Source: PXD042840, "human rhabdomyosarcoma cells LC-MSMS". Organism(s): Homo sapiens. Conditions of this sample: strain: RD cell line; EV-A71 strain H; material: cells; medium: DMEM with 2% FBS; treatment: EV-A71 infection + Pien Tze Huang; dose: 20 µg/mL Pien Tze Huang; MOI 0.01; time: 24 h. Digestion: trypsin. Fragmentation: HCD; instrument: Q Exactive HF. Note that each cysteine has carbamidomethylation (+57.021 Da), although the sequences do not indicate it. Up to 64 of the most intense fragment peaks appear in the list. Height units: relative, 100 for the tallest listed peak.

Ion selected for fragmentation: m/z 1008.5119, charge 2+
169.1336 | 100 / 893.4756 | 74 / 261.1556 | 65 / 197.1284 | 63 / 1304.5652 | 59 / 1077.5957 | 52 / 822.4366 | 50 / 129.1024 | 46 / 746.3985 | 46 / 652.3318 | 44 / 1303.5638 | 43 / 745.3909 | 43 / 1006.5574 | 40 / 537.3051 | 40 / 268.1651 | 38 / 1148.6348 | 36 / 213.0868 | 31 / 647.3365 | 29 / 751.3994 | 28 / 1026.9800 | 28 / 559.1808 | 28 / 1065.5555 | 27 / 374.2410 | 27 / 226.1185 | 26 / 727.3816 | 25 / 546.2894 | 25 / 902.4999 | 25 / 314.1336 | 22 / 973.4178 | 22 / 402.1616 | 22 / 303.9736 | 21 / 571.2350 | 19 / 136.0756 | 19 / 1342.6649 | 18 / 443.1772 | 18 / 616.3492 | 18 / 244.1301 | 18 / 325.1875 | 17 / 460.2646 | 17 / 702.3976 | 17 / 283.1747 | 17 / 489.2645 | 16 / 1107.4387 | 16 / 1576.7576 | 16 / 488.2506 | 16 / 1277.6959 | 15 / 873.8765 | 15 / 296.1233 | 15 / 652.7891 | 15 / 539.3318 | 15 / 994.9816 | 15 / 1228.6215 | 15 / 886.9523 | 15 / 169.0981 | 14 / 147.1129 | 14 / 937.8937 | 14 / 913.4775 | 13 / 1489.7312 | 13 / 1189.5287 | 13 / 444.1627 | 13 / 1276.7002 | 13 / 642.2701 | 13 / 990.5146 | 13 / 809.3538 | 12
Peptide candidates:
- ATAPVSFNYYGVVTGPSASK (confidence 99%)
Mods: none
Formula: C92H138N22O29
Calculated monoisotopic mass: 2015.0000 Da
Share of listed intensity explained: 21%
Protein: BRO1 domain-containing protein BROX (BROX, Q5VW32)
Residues: 12-31
Protein's organism: Homo sapiens
Measured neutral mass: 2015.009 Da
Order not shown by the fragments: A1-A3, P4-V5, G11-V12, P16-S19
Annotated peaks:
- y1-H2O, 129.1024
- immonium Y, 136.0756
- y1, 147.1129
- b3-H2O, 226.1185
- b3, 244.1301
- y5, 489.2645
- y6, 546.2894
- y7, 647.3365
- y8, 746.3985
- y17++, 886.9523
- y10, 902.4999
- y11, 1065.5555
- y12, 1228.6215
- y13, 1342.6649
- y14, 1489.7312
- y15, 1576.7576